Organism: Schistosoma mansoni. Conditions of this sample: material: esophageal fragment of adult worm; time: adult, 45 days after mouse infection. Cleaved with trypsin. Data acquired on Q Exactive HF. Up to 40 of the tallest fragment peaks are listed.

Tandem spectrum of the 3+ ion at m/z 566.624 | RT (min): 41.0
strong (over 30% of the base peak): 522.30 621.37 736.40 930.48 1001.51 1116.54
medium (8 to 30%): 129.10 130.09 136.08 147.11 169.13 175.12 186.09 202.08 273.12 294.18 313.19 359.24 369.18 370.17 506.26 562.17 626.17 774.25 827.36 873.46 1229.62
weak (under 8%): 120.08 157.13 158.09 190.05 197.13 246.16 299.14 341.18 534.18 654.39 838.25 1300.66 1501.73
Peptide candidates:
  VPSNAIDAGHDVYIAR (0.99)
Modified residues: none; Calculated monoisotopic mass: 1696.8533 Da; Share of listed intensity explained: 73%; Bonds covered: 13 of 15; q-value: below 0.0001; Species: Schistosoma mansoni; Observed mass: 1696.850 Da; Stretches of unproven order: V1-P2, S3-N4
Labelled peaks: 175.12 y1, 246.16 y2, 359.24 y3, 522.30 y4, 621.37 y5, 736.40 y6, 873.46 y7, 930.48 y8, 1001.51 y9, 1116.54 y10, 1229.62 y11, 1300.66 y12, 1501.73 y14, 197.13 b2, 158.09 y1-NH3, 169.13 a2, 186.09 NA internal, 202.08 SN internal, 273.12 SNA internal, 299.14 PSN internal, 370.17 PSNA internal, 136.08 Y immonium